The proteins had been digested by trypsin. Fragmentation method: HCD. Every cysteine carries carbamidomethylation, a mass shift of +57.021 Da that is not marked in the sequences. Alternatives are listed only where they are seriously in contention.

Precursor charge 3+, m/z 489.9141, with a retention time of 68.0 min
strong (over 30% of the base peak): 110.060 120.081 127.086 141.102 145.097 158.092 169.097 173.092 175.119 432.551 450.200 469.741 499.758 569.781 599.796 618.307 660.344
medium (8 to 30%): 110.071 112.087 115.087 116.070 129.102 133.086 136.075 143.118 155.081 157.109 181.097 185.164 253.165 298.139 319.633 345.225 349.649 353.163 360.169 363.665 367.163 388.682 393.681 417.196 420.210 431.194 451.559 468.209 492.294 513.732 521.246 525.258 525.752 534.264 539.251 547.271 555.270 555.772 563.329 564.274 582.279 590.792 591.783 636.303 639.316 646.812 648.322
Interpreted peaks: nothing assigned
Peptide call: no reliable match